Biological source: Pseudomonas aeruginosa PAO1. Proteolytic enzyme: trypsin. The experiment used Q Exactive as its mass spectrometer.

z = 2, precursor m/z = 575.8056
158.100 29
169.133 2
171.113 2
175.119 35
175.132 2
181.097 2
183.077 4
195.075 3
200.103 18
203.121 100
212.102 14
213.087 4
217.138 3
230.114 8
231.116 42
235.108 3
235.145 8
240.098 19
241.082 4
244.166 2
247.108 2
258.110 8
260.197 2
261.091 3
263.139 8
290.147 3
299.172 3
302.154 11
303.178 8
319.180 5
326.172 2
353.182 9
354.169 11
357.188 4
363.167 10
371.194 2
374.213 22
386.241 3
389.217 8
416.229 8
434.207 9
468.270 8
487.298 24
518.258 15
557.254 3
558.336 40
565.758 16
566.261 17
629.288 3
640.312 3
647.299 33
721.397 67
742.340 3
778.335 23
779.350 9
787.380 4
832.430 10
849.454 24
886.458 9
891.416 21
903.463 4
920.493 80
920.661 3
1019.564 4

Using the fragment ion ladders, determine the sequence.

Precursor at m/z 575.8056 and 2+, hence neutral mass 1149.597 Da.

Series: y; read from: C-terminus; start: water plus a proton (19.018):
y1 175.119: +156.101 = R
y? 303.178: +128.059 = a gap consistent with Q, or A + G
y? 374.213: +71.035 = A
y? 487.298: +113.085 = L/I
y? 558.336: +71.038 = A
y? 721.397: +163.061 = Y
y? 849.454: +128.057 = Q
y? 920.493: +71.039 = A
y? 1019.564: +99.071 = V
Gap from the last y ion to MH+: 131.04 = M

Reading the b ions from the N-terminus, with a proton (1.007) as the start:
b2 231.116: +230.109 = a gap consistent with E + T, or M + V
b3 302.154: +71.038 = A

Result: MVAQYALA[128.059]R, incomplete where a mass is shown. L = Leu or Ile.

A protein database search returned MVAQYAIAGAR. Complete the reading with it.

128.059: GA, 128.059 by calculation
The peptide's calculated mass is 1149.596 Da.

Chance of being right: 0.99
Peak assignments: a2 (203.121), y9 (920.493), y7 (721.397), b2 (231.116), y6 (558.336), y1 (175.119), y5 (487.298), y8 (849.454), y4 (374.213), int(AQ) (200.103), b3 (302.154), y8-NH3 (832.430), int(AQY) (363.167), y3 (303.178), y9-NH3 (903.463), y10 (1019.564), y4-NH3 (357.188), int(VAQ) (299.172), int(YA) (235.108), int(VA) (171.113)
Further peaks fit a co-eluting peptide: QELMEEVDR [z=2] - b2 (258.110), y2 (290.147), b3 (371.194), y4 (518.258), y5 (647.299), y6 (778.335)